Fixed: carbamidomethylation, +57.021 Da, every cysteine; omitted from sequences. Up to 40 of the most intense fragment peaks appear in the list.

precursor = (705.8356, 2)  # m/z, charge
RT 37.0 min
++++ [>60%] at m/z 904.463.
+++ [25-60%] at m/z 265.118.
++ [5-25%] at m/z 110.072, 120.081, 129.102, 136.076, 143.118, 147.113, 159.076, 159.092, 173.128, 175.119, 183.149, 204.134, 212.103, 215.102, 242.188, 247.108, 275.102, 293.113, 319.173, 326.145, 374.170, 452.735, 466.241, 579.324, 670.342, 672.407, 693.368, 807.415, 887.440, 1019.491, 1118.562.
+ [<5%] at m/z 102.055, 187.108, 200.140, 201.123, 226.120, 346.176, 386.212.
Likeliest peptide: EYVDPNNIFGSR (99%)
PTMs: none | Theoretical neutral mass: 1409.6575 Da | Error: -0.6 ppm | Bonds covered: 9 of 11 | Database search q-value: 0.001 | Stretches of unproven order: E1-Y2, G10-S11
Peak annotations:
175.119 y1
319.173 y3
466.241 y4
579.324 y5
693.368 y6
807.415 y7
904.463 y8
452.735 y8++
1019.491 y9
1118.562 y10
293.113 b2
887.440 y8-NH3
275.102 b2-H2O
374.170 b3-H2O
102.055 a1
265.118 a2
187.108 internal-VD-CO
212.103 internal-PN
215.102 internal-VD
326.145 internal-PNN
120.081 immonium F
136.076 immonium Y

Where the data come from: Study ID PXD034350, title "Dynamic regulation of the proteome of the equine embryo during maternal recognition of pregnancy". Source species: Equus caballus. The sample: material: embryo (conceptus). The proteins had been digested by trypsin. MS instrument: Q Exactive HF | fragmentation: HCD.